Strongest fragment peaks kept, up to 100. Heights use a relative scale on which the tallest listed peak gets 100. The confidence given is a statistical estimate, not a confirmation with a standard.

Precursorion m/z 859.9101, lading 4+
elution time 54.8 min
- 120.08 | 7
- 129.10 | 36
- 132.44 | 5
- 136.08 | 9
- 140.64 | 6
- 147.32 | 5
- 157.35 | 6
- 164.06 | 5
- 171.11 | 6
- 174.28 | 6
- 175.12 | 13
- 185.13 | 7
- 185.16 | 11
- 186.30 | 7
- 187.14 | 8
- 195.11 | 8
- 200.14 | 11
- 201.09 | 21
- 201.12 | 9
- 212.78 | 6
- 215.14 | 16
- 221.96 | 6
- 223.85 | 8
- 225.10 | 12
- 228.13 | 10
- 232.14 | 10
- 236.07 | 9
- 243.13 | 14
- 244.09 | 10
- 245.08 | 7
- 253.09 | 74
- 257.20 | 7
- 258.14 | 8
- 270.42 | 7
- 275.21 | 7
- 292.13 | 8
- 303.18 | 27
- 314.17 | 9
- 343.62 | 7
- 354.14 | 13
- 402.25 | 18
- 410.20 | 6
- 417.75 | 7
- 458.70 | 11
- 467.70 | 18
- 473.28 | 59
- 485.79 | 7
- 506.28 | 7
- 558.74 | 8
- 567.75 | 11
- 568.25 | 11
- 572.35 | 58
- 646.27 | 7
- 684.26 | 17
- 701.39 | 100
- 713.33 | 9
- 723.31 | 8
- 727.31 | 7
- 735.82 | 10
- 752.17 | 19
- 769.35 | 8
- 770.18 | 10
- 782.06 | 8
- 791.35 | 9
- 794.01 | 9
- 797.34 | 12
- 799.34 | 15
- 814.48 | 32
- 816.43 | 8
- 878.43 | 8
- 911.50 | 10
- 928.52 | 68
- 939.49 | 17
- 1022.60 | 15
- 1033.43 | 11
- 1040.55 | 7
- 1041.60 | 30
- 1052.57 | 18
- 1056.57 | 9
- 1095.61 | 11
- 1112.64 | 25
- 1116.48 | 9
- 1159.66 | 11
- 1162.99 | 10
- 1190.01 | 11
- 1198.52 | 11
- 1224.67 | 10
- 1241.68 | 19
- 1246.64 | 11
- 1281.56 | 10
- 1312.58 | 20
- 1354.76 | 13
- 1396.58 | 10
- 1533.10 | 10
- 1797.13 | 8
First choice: DHTSDQLHAEFDGKENEELEALNIEVAVAGR - secure, 99%
Mods: none
Monoisotopic mass: 3435.6179 Da
Bonds covered: 23 of 30
Source protein: Lysine--tRNA ligase (lysS, Q8XD57)
Protein's organism: Escherichia coli
Neutral mass: 3435.611 Da
Identified fragments: 701.39 -> y(7); 253.09 -> b(2); 928.52 -> y(9); 473.28 -> y(5); 572.35 -> y(6); 814.48 -> y(8); 1041.60 -> y(10); 303.18 -> y(3); 1112.64 -> y(11); 201.09 -> internal AE; 1241.68 -> y(12); 402.25 -> y(4); 467.70 -> b(8)(2+); 684.26 -> b(6); 215.14 -> internal EL-CO; 799.34 -> b(21)(3+); 243.13 -> internal EL; 175.12 -> y(1); 354.14 -> b(3); 1354.76 -> y(13); 225.10 -> a(2); 797.34 -> b(7); 568.25 -> b(10)(2+) 13C; 458.70 -> b(8)-H2O(2+); 200.14 -> internal LN-CO; 567.75 -> b(10)(2+); 1033.43 -> b(18)-NH3(2+); 1198.52 -> b(21)(2+); 1095.61 -> y(11)-NH3; 1190.01 -> b(21)-NH3(2+); 911.50 -> y(9)-NH3; 1396.58 -> b(12); 232.14 -> y(2); 1224.67 -> y(12)-NH3; 1281.56 -> b(11); 244.09 -> internal DQ; 1162.99 -> b(20)(2+); 228.13 -> internal LN; 314.17 -> internal LEA; 1116.48 -> b(10)-H2O; 791.35 -> b(14)(2+); 258.14 -> internal KE; 769.35 -> a(7); 558.74 -> b(10)-H2O(2+); 727.31 -> b(13)(2+); 185.13 -> internal AL; 120.08 -> imm F; 171.11 -> internal VA

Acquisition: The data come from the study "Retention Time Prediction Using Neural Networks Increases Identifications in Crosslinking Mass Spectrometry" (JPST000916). Taxon: Escherichia coli. The study develops a neural network (xiRT) to predict chromatographic retention times of crosslinked peptides and uses them to rescore crosslink identifications. Data come from a DSS-crosslinked E. coli lysate separated by SEC, SCX, hSAX and reversed-phase chromatography, and from a crosslinked Fanconi anaemia monoubiquitin ligase complex separated by SCX and reversed phase. Sample details: material: Fanconi anaemia monoubiquitin ligase complex; extract: SCX fractionation; fraction: SCX 25 to 28. Digest: trypsin. Data acquired on Q Exactive.